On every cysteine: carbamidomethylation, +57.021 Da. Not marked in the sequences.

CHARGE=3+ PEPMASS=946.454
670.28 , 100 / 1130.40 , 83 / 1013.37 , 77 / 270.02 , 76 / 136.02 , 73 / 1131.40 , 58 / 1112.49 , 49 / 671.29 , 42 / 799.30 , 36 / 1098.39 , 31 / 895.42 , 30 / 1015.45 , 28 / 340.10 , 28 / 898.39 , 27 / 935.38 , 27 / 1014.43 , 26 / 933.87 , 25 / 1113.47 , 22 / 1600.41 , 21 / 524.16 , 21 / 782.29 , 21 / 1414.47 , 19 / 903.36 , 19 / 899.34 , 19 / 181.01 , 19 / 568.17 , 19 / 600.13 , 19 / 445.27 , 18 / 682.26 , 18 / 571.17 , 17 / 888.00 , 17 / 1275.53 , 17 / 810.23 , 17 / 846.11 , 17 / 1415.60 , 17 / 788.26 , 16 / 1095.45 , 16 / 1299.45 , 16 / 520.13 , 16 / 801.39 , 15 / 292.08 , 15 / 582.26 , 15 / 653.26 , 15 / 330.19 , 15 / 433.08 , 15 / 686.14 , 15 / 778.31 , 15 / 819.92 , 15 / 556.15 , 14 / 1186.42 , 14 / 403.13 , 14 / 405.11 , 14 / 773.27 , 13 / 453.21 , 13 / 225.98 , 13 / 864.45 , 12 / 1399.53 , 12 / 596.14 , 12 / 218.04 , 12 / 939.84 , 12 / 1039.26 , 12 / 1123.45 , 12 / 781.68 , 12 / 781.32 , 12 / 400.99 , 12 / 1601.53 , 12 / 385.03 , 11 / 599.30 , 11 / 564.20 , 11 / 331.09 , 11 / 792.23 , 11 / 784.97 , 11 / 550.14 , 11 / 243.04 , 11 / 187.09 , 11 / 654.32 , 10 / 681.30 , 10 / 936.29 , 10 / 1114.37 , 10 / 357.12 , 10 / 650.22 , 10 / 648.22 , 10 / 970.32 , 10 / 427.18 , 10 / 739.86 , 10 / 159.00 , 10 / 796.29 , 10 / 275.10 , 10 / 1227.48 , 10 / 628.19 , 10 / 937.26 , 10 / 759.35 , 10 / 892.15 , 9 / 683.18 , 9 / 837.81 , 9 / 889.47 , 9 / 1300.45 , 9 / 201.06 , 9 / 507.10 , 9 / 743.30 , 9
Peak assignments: {"y6": 670.28, "b10": 1130.40, "y9": 1013.37, "Imm-Y": 136.02, "b10 isotope": 1131.40, "y10": 1112.49, "y6 isotope": 671.29, "y7": 799.30, "b9": 1015.45, "y8": 898.39, "y9 isotope": 1014.43, "y10 isotope": 1113.47, "y8 isotope": 899.34, "y4": 445.27, "a5": 571.17, "y11": 1275.53, "y10-NH3": 1095.45, "b7": 801.39, "y6-NH3": 653.26, "b2-NH3": 225.98, "b13": 1399.53, "y2": 218.04, "b14++": 781.68, "y7-H2O": 781.32, "b5": 599.30, "y3": 331.09, "b2": 243.04, "b17++": 970.32, "y4-H2O": 427.18, "b11": 1227.48, "y2-NH3": 201.06}
First choice: KNENISDTLDPGDYYVDVEPQNLAK
Certainty: secure, 99%
Chemical formula: C123H189N31O46
Calculated mass: 2836.3403 Da
Bonds covered: 16 of 24
Source protein: Peptidase-like (Tery_1974, Q113U9)
Observed mass: 2836.340 Da
Residues whose order the peaks leave open: K1-N2, E3-I5, S6-D7, T8-L9, G12-D13, P20-Q21, A24-K25

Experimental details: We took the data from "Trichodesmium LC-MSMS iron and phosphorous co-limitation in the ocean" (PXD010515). Organism of origin: Trichodesmium erythraeum IMS101. The sample: strain: IMS101. Protease used: trypsin. Tandem mass spectra were obtained on Orbitrap Fusion. The fragment scans are low resolution (about ±0.5 m/z).